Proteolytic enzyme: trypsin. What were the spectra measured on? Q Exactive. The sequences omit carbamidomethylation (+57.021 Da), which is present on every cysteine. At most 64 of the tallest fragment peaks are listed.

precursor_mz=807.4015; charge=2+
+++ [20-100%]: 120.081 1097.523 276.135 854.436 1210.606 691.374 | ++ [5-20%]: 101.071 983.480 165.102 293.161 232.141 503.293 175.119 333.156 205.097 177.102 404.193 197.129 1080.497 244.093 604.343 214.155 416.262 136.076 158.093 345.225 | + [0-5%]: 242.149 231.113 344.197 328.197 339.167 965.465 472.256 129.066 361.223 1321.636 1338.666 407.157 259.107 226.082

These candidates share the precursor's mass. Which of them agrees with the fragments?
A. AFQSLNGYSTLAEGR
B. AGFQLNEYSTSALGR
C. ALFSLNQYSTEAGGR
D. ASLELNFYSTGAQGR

B: AGFQLNEYSTSALGR.

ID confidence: confident
Ion assignments: {"y1": 175.119, "y2": 232.141, "y3": 345.225, "y4": 416.262, "y5": 503.293, "y6": 604.343, "y7": 691.374, "y8": 854.436, "y9": 983.480, "y10": 1097.523, "y11": 1210.606, "y12": 1338.666, "b2": 129.066, "b3": 276.135, "b4": 404.193, "y1-NH3": 158.093, "y3-NH3": 328.197, "y9-H2O": 965.465, "y10-NH3": 1080.497, "y12-NH3": 1321.636, "a2": 101.071, "internal GF-CO": 177.102, "internal GF": 205.097, "internal QL-CO": 214.155, "internal NE-H2O": 226.082, "internal QL": 242.149, "internal NE": 244.093, "internal GFQ": 333.156, "internal NEY": 407.157, "F immonium": 120.081, "Y immonium": 136.076}